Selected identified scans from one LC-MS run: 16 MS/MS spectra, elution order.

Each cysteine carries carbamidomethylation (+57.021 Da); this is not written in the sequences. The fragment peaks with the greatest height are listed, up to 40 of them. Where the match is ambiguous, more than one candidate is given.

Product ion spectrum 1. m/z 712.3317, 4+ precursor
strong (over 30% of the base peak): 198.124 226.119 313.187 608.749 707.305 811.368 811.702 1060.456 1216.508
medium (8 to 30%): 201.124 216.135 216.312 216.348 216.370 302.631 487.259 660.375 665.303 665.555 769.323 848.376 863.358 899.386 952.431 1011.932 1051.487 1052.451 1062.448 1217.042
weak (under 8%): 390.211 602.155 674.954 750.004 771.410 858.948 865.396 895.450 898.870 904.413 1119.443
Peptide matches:
- SVPQPSKPPEASTPSHPSGQCCHSGAR as its M+3 isotope - 90%
Modifications: only the fixed ones
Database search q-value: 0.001
Residues the ladder does not order: S1-Q4, P5-S6, P9-A11, S12-T13, P14-H16, S18-H23, S24-R27
Identified fragments:
* 198.124 = int(PQ-CO)
* 216.135 = int(SK)
* 226.119 = int(PQ)
* 313.187 = int(PSK)
* 390.211 = y4
* 608.749 = y11++
* 674.954 = y19+++
* 707.305 = y20+++
* 750.004 = y21+++
* 769.323 = y14++
* 811.368 = y23+++
* 811.702 = y23+++ isotope
* 863.358 = y16++
* 1011.932 = y19++
* 1060.456 = y20++
* 1119.443 = y10
* 1216.508 = y11

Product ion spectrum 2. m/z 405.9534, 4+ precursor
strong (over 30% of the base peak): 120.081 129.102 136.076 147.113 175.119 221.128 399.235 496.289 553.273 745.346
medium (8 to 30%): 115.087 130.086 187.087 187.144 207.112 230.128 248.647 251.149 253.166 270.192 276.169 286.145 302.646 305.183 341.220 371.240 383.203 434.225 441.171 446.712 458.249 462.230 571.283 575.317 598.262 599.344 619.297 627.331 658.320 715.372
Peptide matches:
- IREPMTFSSHESAK as its M+1 isotope - 99%
Modifications: none
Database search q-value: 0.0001
Residues the ladder does not order: I1-R2, S12-A13
Identified fragments:
* 120.081 = immonium F
* 129.102 = y1-H2O
* 130.086 = y1-NH3
* 147.113 = y1
* 248.647 = b4++
* 253.166 = b2-NH3
* 270.192 = b2
* 286.145 = y5++
* 305.183 = y3
* 371.240 = a3
* 383.203 = int(REP)
* 399.235 = b3
* 434.225 = y4
* 441.171 = int(SSHE)
* 446.712 = y8++
* 496.289 = b4
* 553.273 = y5-H2O
* 571.283 = y5
* 627.331 = b5
* 658.320 = y6
* 745.346 = y7

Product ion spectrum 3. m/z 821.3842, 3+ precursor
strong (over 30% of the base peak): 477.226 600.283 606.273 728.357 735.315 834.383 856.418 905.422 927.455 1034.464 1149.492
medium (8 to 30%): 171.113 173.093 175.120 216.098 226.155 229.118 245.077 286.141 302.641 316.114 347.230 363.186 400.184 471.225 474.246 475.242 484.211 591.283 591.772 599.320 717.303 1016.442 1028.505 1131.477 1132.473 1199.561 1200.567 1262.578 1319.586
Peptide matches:
- KPSTNAEQATNGLDEAVEENSEK as its M+1 isotope - 99%
Modifications: none
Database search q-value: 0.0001
Residues the ladder does not order: K1-P2, S3-A6, S21-K23
Identified fragments:
* 171.113 = int(GL)
* 173.093 = y3-H2O++
* 216.098 = int(TN)
* 226.155 = b2
* 229.118 = int(LD)
* 245.077 = int(DE)
* 286.141 = int(PST)
* 316.114 = int(DEA)
* 363.186 = y3
* 400.184 = int(PSTN)
* 477.226 = y4
* 591.283 = b12-H2O++
* 591.772 = b12-NH3++
* 599.320 = b6
* 600.283 = b12++
* 606.273 = y5
* 717.303 = y6-H2O
* 728.357 = b7
* 735.315 = y6
* 834.383 = y7
* 856.418 = b8
* 905.422 = y8
* 927.455 = b9
* 1016.442 = y9-H2O
* 1028.505 = b10
* 1034.464 = y9
* 1131.477 = y10-H2O
* 1132.473 = y10-NH3
* 1149.492 = y10
* 1199.561 = b12
* 1200.567 = b12 isotope
* 1262.578 = y11
* 1319.586 = y12

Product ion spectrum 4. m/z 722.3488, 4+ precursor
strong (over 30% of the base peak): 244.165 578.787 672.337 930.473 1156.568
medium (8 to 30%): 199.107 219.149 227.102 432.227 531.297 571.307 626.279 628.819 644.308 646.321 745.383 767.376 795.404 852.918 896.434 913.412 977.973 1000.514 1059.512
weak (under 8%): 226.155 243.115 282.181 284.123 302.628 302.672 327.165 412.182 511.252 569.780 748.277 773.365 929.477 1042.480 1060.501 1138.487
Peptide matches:
- SAPAISSSTEYSDFVSDSTTSTHRPVR as its M+1 isotope - 90%
Modifications: none
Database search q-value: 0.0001
Residues the ladder does not order: S1-A4, I5-T9, F14-V15, S18-R27
Identified fragments:
* 282.181 = int(PAI)
* 327.165 = b4
* 571.307 = y10++
* 628.819 = y11++
* 672.337 = y12++
* 795.404 = y14++
* 852.918 = y15++
* 896.434 = y16++
* 977.973 = y17++
* 1042.480 = y18++

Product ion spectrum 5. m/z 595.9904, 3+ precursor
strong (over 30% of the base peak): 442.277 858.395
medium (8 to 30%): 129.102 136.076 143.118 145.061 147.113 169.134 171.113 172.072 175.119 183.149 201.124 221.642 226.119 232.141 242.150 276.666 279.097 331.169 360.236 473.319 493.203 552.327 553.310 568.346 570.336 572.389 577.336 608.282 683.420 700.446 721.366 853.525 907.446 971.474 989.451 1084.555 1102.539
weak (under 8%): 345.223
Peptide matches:
- SGEDTNKSLGLLQPLGR as its M+1 isotope - 99%
Modifications: none
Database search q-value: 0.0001
Residues the ladder does not order: S1-G2, E3-L9
Identified fragments:
* 143.118 = int(LG-CO)
* 145.061 = b2
* 171.113 = int(LG)
* 175.119 = y1
* 201.124 = int(SL)
* 221.642 = y4++
* 226.119 = int(QP)
* 232.141 = y2
* 242.150 = int(LQ)
* 345.223 = y3
* 442.277 = y4
* 553.310 = y5-NH3
* 570.336 = y5
* 683.420 = y6
* 853.525 = y8
* 989.451 = b10
* 1102.539 = b11

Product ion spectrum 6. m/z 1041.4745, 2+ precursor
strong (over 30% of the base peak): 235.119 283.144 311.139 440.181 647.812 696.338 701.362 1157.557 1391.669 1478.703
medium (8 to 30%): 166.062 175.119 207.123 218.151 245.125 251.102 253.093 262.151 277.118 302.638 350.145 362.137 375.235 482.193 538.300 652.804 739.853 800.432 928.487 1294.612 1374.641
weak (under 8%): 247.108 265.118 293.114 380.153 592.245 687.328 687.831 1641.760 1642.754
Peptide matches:
- YFEYSPHDNQVYYLSR as its M+1 isotope - 99%
Modifications: none
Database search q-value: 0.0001
Residues the ladder does not order: Y1-F2, D8-N9
Identified fragments:
* 175.119 = y1
* 207.123 = int(PH-CO)
* 235.119 = int(PH)
* 245.125 = y2-NH3
* 251.102 = int(YS)
* 253.093 = int(HD)
* 262.151 = y2
* 265.118 = int(EY-CO)
* 277.118 = int(FE)
* 283.144 = a2
* 293.114 = int(EY)
* 311.139 = b2
* 350.145 = int(PHD)
* 375.235 = y3
* 440.181 = b3
* 538.300 = y4
* 592.245 = int(PHDNQ)
* 647.812 = y10++
* 687.328 = y11-H2O++
* 687.831 = y11-NH3++
* 696.338 = y11++
* 701.362 = y5
* 739.853 = y12++
* 800.432 = y6
* 928.487 = y7
* 1157.557 = y9
* 1294.612 = y10
* 1374.641 = y11-NH3
* 1391.669 = y11
* 1478.703 = y12
* 1641.760 = y13
* 1642.754 = y13 isotope

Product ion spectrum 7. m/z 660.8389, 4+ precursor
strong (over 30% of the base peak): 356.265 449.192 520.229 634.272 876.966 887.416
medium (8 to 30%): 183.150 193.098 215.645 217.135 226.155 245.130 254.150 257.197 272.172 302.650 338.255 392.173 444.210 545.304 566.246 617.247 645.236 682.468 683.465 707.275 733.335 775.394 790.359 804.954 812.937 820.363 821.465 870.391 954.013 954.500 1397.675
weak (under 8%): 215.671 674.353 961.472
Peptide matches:
- KKVPFEMTIIHGGWQPGVNAGGCR as its M+1 isotope - 90%
Modifications: only the fixed ones
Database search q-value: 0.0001
Residues the ladder does not order: P4-W14, G22-R24
Identified fragments:
* 217.135 = int(PF-CO)
* 245.130 = int(PF)
* 254.150 = int(PGV)
* 257.197 = b2
* 338.255 = b3-H2O
* 356.265 = b3
* 392.173 = y3
* 444.210 = y9++
* 449.192 = y4
* 520.229 = y5
* 617.247 = y6-NH3
* 634.272 = y6
* 733.335 = y7
* 790.359 = y8
* 812.937 = b14++
* 870.391 = y9-NH3
* 876.966 = b15++
* 887.416 = y9

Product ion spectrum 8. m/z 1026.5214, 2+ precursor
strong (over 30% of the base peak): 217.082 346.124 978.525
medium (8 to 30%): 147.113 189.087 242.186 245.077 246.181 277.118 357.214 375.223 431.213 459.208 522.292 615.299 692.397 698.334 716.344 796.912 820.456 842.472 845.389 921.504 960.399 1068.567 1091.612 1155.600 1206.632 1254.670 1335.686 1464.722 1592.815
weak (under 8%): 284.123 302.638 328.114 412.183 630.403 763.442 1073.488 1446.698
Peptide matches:
- TDEIKEEDIGTGAGLFEVK as its M+1 isotope - 90%
Modifications: none
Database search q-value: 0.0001
Residues the ladder does not order: T1-D2, G12-A13, G14-L15
Identified fragments:
* 147.113 = y1
* 189.087 = a2
* 217.082 = b2
* 242.186 = int(IK)
* 245.077 = int(DE)
* 246.181 = y2
* 277.118 = int(FE)
* 328.114 = b3-H2O
* 346.124 = b3
* 357.214 = y3-H2O
* 375.223 = y3
* 431.213 = a4
* 459.208 = b4
* 522.292 = y4
* 692.397 = y6
* 698.334 = b6-H2O
* 716.344 = b6
* 796.912 = y15++
* 820.456 = y8
* 845.389 = b7
* 921.504 = y9
* 978.525 = y10
* 1091.612 = y11
* 1206.632 = y12
* 1335.686 = y13
* 1446.698 = y14-H2O
* 1464.722 = y14
* 1592.815 = y15

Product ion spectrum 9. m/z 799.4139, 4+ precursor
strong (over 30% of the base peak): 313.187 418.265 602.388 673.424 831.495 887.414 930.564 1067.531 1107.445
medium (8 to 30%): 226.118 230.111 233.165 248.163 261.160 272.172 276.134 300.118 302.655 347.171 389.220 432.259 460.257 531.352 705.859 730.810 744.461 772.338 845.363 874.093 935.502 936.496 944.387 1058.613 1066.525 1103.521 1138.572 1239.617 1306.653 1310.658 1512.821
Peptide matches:
- LAQFLPSDASPDHHYPQQTQVSAAAIGLTK as its M+3 isotope - 90%
Modifications: none
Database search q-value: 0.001
Residues the ladder does not order: L1-Q3, L5-Y15, P16-T19, G27-L28, T29-K30
Identified fragments:
* 226.118 = int(PQ)
* 230.111 = int(QT)
* 233.165 = int(FL-CO)
* 248.163 = y2
* 261.160 = int(FL)
* 276.134 = int(QF)
* 300.118 = int(PSD)
* 313.187 = b3
* 347.171 = int(AQF)
* 389.220 = int(QFL)
* 418.265 = y4
* 432.259 = a4
* 460.257 = b4
* 531.352 = y5
* 602.388 = y6
* 673.424 = y7
* 744.461 = y8
* 831.495 = y9
* 930.564 = y10
* 1058.613 = y11
* 1512.821 = y15

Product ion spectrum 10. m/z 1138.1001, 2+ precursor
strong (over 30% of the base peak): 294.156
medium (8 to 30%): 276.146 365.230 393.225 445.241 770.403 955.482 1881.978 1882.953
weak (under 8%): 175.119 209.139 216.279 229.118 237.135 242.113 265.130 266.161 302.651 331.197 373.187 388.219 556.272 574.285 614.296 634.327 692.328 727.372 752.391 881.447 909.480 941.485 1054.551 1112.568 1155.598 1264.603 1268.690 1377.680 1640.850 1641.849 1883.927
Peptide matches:
- GVHVPGSPFQLTVGQPVEGGPSK as its M+1 isotope - 99%
Modifications: none
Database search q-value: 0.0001
Residues the ladder does not order: G1-H3, P5-S7, P8-Q10, G14-Q15, P16-V17, P21-K23
Identified fragments:
* 209.139 = int(VH-CO)
* 229.118 = int(VE)
* 237.135 = int(VH)
* 242.113 = int(PGS)
* 266.161 = a3
* 276.146 = b3-H2O
* 294.156 = b3
* 331.197 = y3
* 365.230 = a4
* 373.187 = int(PFQ)
* 388.219 = y4
* 393.225 = b4
* 445.241 = y5
* 556.272 = y6-H2O
* 574.285 = y6
* 614.296 = int(PGSPFQ)
* 634.327 = b7
* 752.391 = y8-H2O
* 770.403 = y8
* 941.485 = y19++
* 955.482 = y10
* 1054.551 = y11
* 1155.598 = y12
* 1268.690 = y13
* 1640.850 = y16
* 1641.849 = y16 isotope
* 1881.978 = y19

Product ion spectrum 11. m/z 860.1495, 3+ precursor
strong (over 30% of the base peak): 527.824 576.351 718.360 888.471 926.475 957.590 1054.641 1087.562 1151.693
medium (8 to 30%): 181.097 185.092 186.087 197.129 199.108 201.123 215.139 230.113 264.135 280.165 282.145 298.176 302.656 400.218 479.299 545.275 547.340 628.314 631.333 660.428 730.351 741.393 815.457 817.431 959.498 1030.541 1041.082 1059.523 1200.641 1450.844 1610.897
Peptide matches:
- ISPVTGCLLGQPTTPPPSLLPFKR as its M+2 isotope - 90%
Modifications: only the fixed ones
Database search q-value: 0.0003
Residues the ladder does not order: I1-S2, V4-Q11, P12-T14, P17-L20, P21-R24
Identified fragments:
* 181.097 = int(PT-H2O)
* 185.092 = int(SP)
* 186.087 = int(GQ)
* 197.129 = int(PV)
* 199.108 = int(PT)
* 201.123 = b2
* 264.135 = int(PPS-H2O)
* 280.165 = b3-H2O
* 282.145 = int(PPS)
* 298.176 = b3
* 479.299 = y8++
* 527.824 = y9++
* 547.340 = y4
* 576.351 = y10++
* 628.314 = int(PVTGCL)
* 957.590 = y8
* 1054.641 = y9
* 1151.693 = y10
* 1450.844 = y13

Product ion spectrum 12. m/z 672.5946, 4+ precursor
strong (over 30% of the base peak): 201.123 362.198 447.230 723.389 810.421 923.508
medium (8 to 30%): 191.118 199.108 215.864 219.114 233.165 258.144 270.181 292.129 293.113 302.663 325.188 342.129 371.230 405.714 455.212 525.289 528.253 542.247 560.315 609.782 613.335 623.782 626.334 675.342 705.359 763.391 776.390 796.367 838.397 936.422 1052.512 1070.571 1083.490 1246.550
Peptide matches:
- LGVTPEDLIHACFYFLSPTGHGVR as its M+1 isotope - 90%
Modifications: only the fixed ones
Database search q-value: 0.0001
Residues the ladder does not order: L1-V3, P5-Y14, G20-R24
Identified fragments:
* 199.108 = int(TP)
* 201.123 = int(VT)
* 258.144 = int(GVT)
* 270.181 = b3
* 342.129 = int(PED)
* 362.198 = y7++
* 371.230 = b4
* 405.714 = y8++
* 455.212 = int(PEDL)
* 525.289 = y5
* 626.334 = y6
* 705.359 = int(PEDLIH)
* 723.389 = y7
* 810.421 = y8
* 923.508 = y9
* 1070.571 = y10

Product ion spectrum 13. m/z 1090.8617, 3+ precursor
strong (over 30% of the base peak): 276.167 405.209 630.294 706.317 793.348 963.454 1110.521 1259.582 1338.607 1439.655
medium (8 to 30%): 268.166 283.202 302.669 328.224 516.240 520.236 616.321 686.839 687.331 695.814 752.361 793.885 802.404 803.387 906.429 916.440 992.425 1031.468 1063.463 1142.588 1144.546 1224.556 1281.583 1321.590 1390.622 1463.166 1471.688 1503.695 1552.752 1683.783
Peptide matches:
- TLIPVAGPGHWNDLDMLTGGNFGLSWDETR as its M+1 isotope - 98%
Modifications: none
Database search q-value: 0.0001
Residues the ladder does not order: T1-I3, P4-D15, T29-R30
Identified fragments:
* 268.166 = int(PVA)
* 276.167 = y2
* 328.224 = b3
* 405.209 = y3
* 520.236 = y4
* 706.317 = y5
* 793.348 = y6
* 906.429 = y7
* 963.454 = y8
* 1110.521 = y9
* 1224.556 = y10
* 1281.583 = y11
* 1321.590 = y12-NH3
* 1338.607 = y12
* 1439.655 = y13
* 1463.166 = y27-NH3++
* 1471.688 = y27++
* 1552.752 = y14
* 1683.783 = y15

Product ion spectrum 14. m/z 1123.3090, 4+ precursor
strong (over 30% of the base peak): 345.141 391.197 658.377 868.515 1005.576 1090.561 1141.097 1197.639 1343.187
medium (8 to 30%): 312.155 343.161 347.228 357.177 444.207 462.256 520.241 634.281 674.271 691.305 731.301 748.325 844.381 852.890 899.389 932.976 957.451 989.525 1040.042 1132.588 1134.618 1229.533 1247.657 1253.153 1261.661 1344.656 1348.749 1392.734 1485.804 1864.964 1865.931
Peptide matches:
- YNIENGGPATETITNEVYQITTTISEYHTLEHPLPVDLSK as its M+2 isotope - 98%
Modifications: none
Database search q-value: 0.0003
Residues the ladder does not order: Y1-I3, P8-E16, S25-Y27, T29-L30, P33-L34, P35-V36, L38-K40
Identified fragments:
* 312.155 = int(PVD)
* 343.161 = int(NEV)
* 345.141 = int(TNE)
* 347.228 = y3
* 357.177 = int(NIE)
* 391.197 = b3
* 444.207 = int(TNEV)
* 462.256 = y4
* 520.241 = b4
* 634.281 = b5
* 658.377 = y6
* 674.271 = b6-NH3
* 691.305 = b6
* 731.301 = b7-NH3
* 748.325 = b7
* 868.515 = y8
* 899.389 = b9-NH3
* 932.976 = y16++
* 989.525 = y17++
* 1005.576 = y9
* 1040.042 = y18++
* 1090.561 = y19++
* 1132.588 = y20-NH3++
* 1134.618 = y10
* 1141.097 = y20++
* 1197.639 = y21++
* 1229.533 = b12-H2O
* 1253.153 = y22-NH3++
* 1261.661 = y22++
* 1343.187 = y23++
* 1348.749 = y12
* 1392.734 = y24++
* 1485.804 = y13
* 1864.964 = y16

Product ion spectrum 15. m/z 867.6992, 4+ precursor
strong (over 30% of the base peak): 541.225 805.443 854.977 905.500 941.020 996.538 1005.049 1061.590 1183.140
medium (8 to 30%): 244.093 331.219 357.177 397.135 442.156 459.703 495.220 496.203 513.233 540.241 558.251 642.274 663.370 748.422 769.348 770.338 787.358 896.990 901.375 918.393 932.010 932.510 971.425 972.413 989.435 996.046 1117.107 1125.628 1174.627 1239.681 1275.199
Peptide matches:
- QTDNVTQMAIDQLQATVNGLHSTLLSLNERR as its M+1 isotope - 99%
Modifications: none
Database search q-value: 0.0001
Residues the ladder does not order: Q1-V5, T6-Q7, G19-L20, H21-E29
Identified fragments:
* 244.093 = int(DQ)
* 331.219 = y2
* 357.177 = int(IDQ)
* 442.156 = b4-NH3
* 540.241 = b5-H2O
* 541.225 = b5-NH3
* 558.251 = b5
* 642.274 = b6-NH3
* 663.370 = y11++
* 748.422 = y13++
* 769.348 = b7-H2O
* 770.338 = b7-NH3
* 787.358 = b7
* 805.443 = y14++
* 854.977 = y15++
* 896.990 = y16-NH3++
* 901.375 = b8-NH3
* 905.500 = y16++
* 918.393 = b8
* 932.010 = y17-H2O++
* 932.510 = y17-NH3++
* 941.020 = y17++
* 971.425 = b9-H2O
* 972.413 = b9-NH3
* 989.435 = b9
* 996.046 = y18-H2O++
* 996.538 = y18-NH3++
* 1005.049 = y18++
* 1061.590 = y19++
* 1117.107 = y20-NH3++
* 1125.628 = y20++
* 1174.627 = y21-NH3++
* 1183.140 = y21++
* 1239.681 = y22++
* 1275.199 = y23++

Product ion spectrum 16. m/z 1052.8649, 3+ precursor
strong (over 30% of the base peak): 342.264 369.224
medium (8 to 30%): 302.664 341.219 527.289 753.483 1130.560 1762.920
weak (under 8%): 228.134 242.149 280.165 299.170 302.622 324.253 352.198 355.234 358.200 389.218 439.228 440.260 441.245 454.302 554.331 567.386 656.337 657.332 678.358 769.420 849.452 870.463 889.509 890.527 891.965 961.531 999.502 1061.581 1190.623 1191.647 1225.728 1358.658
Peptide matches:
- VLQLIGEPQNVFACVEDIMETLESAPPR as its M+1 isotope - 85%
Modifications: only the fixed ones
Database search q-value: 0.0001
Residues the ladder does not order: V1-Q3, G6-E16, D17-I18, P26-R28
Identified fragments:
* 341.219 = b3
* 352.198 = y3-NH3
* 355.234 = int(LQL)
* 369.224 = y3
* 439.228 = int(PQNV)
* 440.260 = y4
* 454.302 = b4
* 527.289 = y5
* 567.386 = b5
* 656.337 = y6
* 657.332 = int(PQNVFA)
* 769.420 = y7
* 870.463 = y8
* 961.531 = b9-NH3
* 999.502 = y9
* 1130.560 = y10
* 1358.658 = y12

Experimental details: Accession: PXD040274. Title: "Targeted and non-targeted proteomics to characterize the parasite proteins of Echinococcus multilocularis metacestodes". The sample material stems from Echinococcus multilocularis. Experimental condition: material: metacestode vesicle tissue; method: nanoLC C18, Q Exactive, data-dependent label-free. Enzyme: trypsin. Spectra were acquired by HCD fragmentation.